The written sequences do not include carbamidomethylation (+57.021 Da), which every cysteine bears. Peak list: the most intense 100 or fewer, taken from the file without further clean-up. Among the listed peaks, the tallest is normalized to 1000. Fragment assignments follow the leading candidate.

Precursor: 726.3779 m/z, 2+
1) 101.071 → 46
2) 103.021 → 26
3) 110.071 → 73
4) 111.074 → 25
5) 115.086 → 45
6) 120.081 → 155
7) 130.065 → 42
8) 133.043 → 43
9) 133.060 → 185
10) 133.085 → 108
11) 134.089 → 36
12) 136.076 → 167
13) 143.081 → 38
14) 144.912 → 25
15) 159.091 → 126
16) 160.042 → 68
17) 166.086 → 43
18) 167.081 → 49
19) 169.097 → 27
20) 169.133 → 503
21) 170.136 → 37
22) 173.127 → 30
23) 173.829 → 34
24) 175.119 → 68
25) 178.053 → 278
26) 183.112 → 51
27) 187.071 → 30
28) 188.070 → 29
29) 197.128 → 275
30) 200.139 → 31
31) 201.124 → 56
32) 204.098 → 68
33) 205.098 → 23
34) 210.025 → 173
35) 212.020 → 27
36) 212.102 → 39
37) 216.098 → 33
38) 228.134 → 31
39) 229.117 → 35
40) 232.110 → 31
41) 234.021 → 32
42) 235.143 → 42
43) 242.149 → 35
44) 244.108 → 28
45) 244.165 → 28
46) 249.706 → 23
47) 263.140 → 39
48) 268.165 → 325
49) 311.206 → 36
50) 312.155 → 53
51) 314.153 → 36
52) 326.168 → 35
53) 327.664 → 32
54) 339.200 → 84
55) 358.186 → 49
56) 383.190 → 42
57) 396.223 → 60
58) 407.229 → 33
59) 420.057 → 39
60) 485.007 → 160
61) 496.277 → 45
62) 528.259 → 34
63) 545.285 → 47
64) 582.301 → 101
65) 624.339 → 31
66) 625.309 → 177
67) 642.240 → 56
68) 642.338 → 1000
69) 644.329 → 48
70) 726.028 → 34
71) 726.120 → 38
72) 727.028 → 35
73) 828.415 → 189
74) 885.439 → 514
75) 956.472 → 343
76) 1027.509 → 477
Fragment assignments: y1 +R 175.119; y4 +PCL 545.285; y5 +P 642.338; y6 +W 828.415; y7 +G 885.439; y8 +A 956.472; y9 +A 1027.509; b2 +LD 229.117; b3 +P 326.168; b5 +VA 496.277; b7 +AG 624.339; y4-NH3 528.259; y5-NH3 625.309; b4-H2O 407.229; a2 201.124; AA-CO internal 115.086; AA internal 143.081; PV-CO internal 169.133; PV internal 197.128; VAA internal 242.149; GW internal 244.108; PVA internal 268.165; DPV internal 312.155; PVAA internal 339.200; DPVA internal 383.190; PVAAG internal 396.223; PVAAGW internal 582.301; imm C(cam) 133.043; imm W 159.091; PV-CO internal isotope 170.136
Hits:
1. LDPVAAGWPPCLR | high
Monoisotopic mass: 1450.7391 Da
Error: +1.5 ppm
Cleavages seen: 9 of 12
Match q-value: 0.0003
Neutral mass: 1450.741 Da
Order taken from the database: L1-D2, P10-L12

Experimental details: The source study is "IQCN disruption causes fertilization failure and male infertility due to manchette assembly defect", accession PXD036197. The sample was prepared from Mus musculus. Conditions of this sample: strain: C57BL/6J; material: testis; time: 8 weeks of age; extract: calmodulin immunoprecipitation eluate. The digesting enzyme was trypsin. Acquired on Q Exactive HF. The peak lists were processed by MaxQuant, which moves fragments of known charge to their 1+ m/z.